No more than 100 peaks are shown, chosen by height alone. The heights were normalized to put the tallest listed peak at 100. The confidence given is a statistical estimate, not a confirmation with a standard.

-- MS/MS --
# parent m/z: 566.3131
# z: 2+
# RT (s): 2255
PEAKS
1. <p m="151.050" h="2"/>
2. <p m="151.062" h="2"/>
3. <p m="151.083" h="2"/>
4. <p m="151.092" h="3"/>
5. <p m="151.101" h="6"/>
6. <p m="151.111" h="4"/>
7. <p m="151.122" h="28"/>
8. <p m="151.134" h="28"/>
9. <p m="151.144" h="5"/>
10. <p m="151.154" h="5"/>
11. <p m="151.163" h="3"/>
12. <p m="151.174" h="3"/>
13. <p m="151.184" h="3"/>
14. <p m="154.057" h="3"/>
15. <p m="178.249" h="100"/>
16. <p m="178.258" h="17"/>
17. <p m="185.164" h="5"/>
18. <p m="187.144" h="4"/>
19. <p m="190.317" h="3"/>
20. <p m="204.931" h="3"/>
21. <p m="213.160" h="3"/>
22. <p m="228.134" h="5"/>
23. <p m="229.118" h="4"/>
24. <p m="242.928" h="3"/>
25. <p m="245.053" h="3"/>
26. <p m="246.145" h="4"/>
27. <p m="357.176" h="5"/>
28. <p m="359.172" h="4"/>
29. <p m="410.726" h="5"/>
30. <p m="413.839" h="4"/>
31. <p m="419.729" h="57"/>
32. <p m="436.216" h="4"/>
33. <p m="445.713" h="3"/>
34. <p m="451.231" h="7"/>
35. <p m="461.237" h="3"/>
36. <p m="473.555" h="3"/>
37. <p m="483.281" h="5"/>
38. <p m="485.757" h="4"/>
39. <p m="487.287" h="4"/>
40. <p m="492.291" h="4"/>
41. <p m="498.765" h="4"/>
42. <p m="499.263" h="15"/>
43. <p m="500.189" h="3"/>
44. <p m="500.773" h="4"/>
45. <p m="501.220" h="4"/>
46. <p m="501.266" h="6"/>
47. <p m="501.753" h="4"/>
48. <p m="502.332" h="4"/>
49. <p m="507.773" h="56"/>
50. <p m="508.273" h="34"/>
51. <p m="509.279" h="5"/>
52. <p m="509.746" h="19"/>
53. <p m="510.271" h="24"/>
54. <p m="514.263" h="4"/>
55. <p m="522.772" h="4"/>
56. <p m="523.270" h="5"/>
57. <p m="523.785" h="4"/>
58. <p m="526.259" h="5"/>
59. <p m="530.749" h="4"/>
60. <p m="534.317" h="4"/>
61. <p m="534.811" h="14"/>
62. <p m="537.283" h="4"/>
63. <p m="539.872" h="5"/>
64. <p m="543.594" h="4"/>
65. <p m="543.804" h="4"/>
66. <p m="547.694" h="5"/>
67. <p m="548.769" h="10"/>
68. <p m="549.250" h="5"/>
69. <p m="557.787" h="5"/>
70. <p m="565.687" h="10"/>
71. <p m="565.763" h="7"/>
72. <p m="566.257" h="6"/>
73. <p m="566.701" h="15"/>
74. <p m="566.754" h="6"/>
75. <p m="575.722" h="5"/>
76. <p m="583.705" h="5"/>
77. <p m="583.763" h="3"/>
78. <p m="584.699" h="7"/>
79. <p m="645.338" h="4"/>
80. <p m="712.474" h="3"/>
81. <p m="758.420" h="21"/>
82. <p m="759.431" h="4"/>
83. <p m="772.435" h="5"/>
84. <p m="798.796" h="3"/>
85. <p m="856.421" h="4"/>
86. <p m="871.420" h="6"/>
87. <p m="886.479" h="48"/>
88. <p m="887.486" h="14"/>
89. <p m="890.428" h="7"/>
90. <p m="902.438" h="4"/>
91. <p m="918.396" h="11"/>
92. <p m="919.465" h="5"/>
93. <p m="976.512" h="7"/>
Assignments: y2 +QV = 246.145; y4 +LQ = 487.287; y6 +ER = 772.435; y7 +M[+15.9949] = 919.465; b2 +VI = 213.160; b5 +M[+15.9949]ER = 645.338; b6 +L = 758.420; b7 +Q = 886.479; b8^2+ +Q = 507.773; y2-H2O = 228.134; y2-NH3 = 229.118; y3-NH3 = 357.176; y7-NH3 = 902.438; y7-H2O^2+ = 451.231; b8-H2O^2+ = 498.765; b8-NH3^2+ = 499.263; a2 = 185.164; precursor-CH4SO^2+ = 534.317; b8^2+ iso1 = 508.273; b7 iso1 = 887.486
Interpretation: VIM[+15.9949]ERLQQV (99%)
PTMs: oxidation on M3
Precursor error: -0.1 ppm
Cleavages seen: 6 of 8
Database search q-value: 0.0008
Source protein: Importin subunit beta-1 (KPNB1, Q14974)
Species: Homo sapiens

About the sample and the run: Species: Homo sapiens. Recorded for this sample: strain: JY cell line. No protease digestion was performed before the peptides were measured. Acquired with CID fragmentation.